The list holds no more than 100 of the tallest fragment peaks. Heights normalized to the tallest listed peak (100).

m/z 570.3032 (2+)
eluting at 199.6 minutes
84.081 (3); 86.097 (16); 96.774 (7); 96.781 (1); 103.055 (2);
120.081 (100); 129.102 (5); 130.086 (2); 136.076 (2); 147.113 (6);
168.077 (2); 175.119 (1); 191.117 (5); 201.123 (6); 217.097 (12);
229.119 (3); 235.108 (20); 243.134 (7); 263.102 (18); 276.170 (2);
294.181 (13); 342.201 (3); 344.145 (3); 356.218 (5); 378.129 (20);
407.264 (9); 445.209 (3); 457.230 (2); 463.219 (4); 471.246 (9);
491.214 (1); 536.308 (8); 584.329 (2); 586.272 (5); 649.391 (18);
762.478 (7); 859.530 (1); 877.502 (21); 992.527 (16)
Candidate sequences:
  FDDIIEIFK, high
Modified residues: none
Calculated mass: 1138.5910 Da
Precursor mass error: +0.7 ppm
Measured neutral mass: 1138.592 Da
Peptide ends: one end was not made by the enzyme
Order taken from the database: none
Fragment assignments: {"84.081": "immonium K-17", "86.097": "immonium L/I", "120.081": "immonium F", "129.102": "y1-18", "130.086": "y1-17", "147.113": "y1", "201.123": "int(DI-28)", "229.119": "int(DI)", "235.108": "a2", "243.134": "int(IE)", "263.102": "b2", "276.170": "y2-18", "294.181": "y2", "342.201": "int(DII)", "344.145": "int(DDI)", "356.218": "int(IIE)", "378.129": "b3", "407.264": "y3", "457.230": "int(DDII)", "463.219": "a4", "471.246": "int(DIIE)", "491.214": "b4", "536.308": "y4", "649.391": "y5", "762.478": "y6", "877.502": "y7", "992.527": "y8"}

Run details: Digestion of the proteins employed trypsin. Acquired on Q Exactive with HCD.